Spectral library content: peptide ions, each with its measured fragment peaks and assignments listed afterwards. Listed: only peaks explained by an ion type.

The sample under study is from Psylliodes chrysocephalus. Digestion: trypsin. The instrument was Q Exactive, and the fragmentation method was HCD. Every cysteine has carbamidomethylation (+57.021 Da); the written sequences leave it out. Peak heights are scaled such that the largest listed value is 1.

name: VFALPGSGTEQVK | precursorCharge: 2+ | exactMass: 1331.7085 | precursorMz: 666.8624
902.456, 1.00 [y9]; 318.180, 0.99 [b3];
247.144, 0.55 [b2]; 451.731, 0.24 [y9++];
219.149, 0.21 [a2]; 120.081, 0.15 [Imm-F];
147.113, 0.11 [y1]; 1086.578, 0.08 [y11];
403.270, 0.07 [a4]; 805.400, 0.07 [y8];
129.102, 0.07 [y1-H2O]; 1015.539, 0.06 [y10];
508.272, 0.05 [y10++]; 332.196, 0.05 [internal-FAL];
219.113, 0.04 [internal-FA]; 431.263, 0.04 [b4];
884.450, 0.04 [y9-H2O]; 130.086, 0.03 [y1-NH3];
748.383, 0.03 [y7]; 157.133, 0.03 [internal-AL-CO];
155.081, 0.02 [internal-PG]; 661.352, 0.02 [y6];
529.223, 0.02 [internal-PGSGTE]; 374.239, 0.02 [y3];
185.128, 0.02 [internal-AL]; 102.055, 0.02 [Imm-E];
442.723, 0.02 [y9-H2O++]; 246.182, 0.02 [y2];
228.134, 0.01 [internal-QV]
$$$$
Reliability: very high

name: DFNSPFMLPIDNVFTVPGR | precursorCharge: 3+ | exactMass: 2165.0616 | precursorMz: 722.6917
676.377, 1.00 [y6]; 329.193, 0.46 [y3];
529.310, 0.43 [y5]; 1214.652, 0.27 [y11];
235.107, 0.27 [a2]; 464.177, 0.17 [b4];
428.262, 0.17 [y4]; 440.215, 0.16 [internal-PIDN];
263.103, 0.15 [b2]; 376.168, 0.14 [internal-PFM];
952.425, 0.14 [b8]; 326.172, 0.14 [internal-PID];
1004.517, 0.13 [y9]; 935.397, 0.13 [b8-NH3];
312.166, 0.11 [y3-NH3]; 539.281, 0.11 [internal-PIDNV];
377.146, 0.08 [b3]; 608.332, 0.08 [y11++ isotope];
607.826, 0.07 [y11++]; 175.119, 0.07 [y1];
889.483, 0.07 [y8]; 1197.633, 0.06 [y11-NH3];
934.413, 0.06 [b8-H2O]; 839.346, 0.06 [b7];
511.294, 0.05 [y5-H2O]; 664.370, 0.05 [y12++];
822.307, 0.05 [b7-NH3]; 447.155, 0.03 [b4-NH3];
1117.609, 0.03 [y10]
$$$$
Reliability: very high

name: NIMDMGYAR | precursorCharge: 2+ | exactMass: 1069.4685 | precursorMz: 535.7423
200.139, 1.00 [a2]; 843.348, 0.49 [y7];
86.097, 0.33 [Imm-L/I]; 228.134, 0.25 [b2];
597.281, 0.22 [y5]; 712.307, 0.20 [y6];
136.076, 0.15 [Imm-Y]; 175.119, 0.09 [y1];
466.241, 0.08 [y4]; 88.040, 0.08 [Imm-D];
104.053, 0.07 [Imm-M]; 87.056, 0.03 [a1];
359.172, 0.02 [b3]; 207.112, 0.02 [internal-YA-CO];
247.076, 0.02 [internal-MD]; 246.156, 0.02 [y2];
409.220, 0.02 [y3]; 158.092, 0.01 [y1-NH3];
235.107, 0.01 [internal-YA]; 211.107, 0.01 [b2-NH3]
$$$$
Reliability: very high

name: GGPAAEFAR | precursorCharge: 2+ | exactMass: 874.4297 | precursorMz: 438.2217
381.200, 1.00 [y7++]; 70.066, 0.79 [Imm-P];
593.304, 0.49 [y5]; 212.103, 0.36 [b3];
664.341, 0.27 [y6]; 522.268, 0.24 [y4];
141.102, 0.24 [internal-PA-CO]; 169.097, 0.23 [internal-PA];
393.224, 0.15 [y3]; 175.119, 0.14 [y1];
255.145, 0.13 [a4]; 283.140, 0.11 [b4];
240.134, 0.09 [internal-PAA]; 354.177, 0.07 [b5];
226.117, 0.05 [internal-GPA]; 155.081, 0.05 [internal-GP];
87.056, 0.05 [a2]; 115.050, 0.05 [b2];
246.155, 0.04 [y2]; 326.179, 0.04 [a5];
84.045, 0.03 [Imm-E-H2O]; 127.087, 0.03 [internal-GP-CO];
120.081, 0.03 [Imm-F]; 102.055, 0.03 [Imm-E];
229.128, 0.02 [y2-NH3]; 429.214, 0.01 [precursor-H2O++];
376.197, 0.01 [y3-NH3]; 369.177, 0.01 [internal-PAAE]
$$$$
Reliability: very high

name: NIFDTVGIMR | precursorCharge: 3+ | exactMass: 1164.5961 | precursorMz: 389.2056
476.265, 1.00 [y4]; 86.097, 0.47 [Imm-L/I];
200.139, 0.42 [a2]; 306.159, 0.28 [y2];
228.134, 0.27 [b2]; 120.081, 0.21 [Imm-F];
175.119, 0.17 [y1]; 143.118, 0.15 [internal-GI-CO];
289.132, 0.13 [y2-NH3]; 364.150, 0.13 [internal-FDT];
419.242, 0.08 [y3]; 104.053, 0.07 [Imm-M];
183.113, 0.07 [internal-TV-H2O]; 217.080, 0.07 [internal-DT];
375.203, 0.07 [b3]; 346.139, 0.07 [internal-FDT-H2O];
591.275, 0.06 [b5]; 263.104, 0.06 [internal-FD];
171.113, 0.06 [internal-GI]; 575.334, 0.05 [y5];
87.056, 0.05 [a1]; 459.236, 0.04 [y4-NH3];
158.092, 0.04 [y1-NH3]; 490.228, 0.04 [b4];
573.264, 0.03 [b5-H2O]; 235.107, 0.03 [internal-FD-CO];
371.229, 0.03 [internal-TVGI]; 201.123, 0.02 [internal-TV];
173.128, 0.02 [internal-TV-CO]; 473.203, 0.01 [b4-NH3];
791.410, 0.01 [y7]; 387.201, 0.01 [y7-H2O++];
563.280, 0.01 [a5]; 210.125, 0.01 [y3++];
88.040, 0.01 [Imm-D]
$$$$
Reliability: very high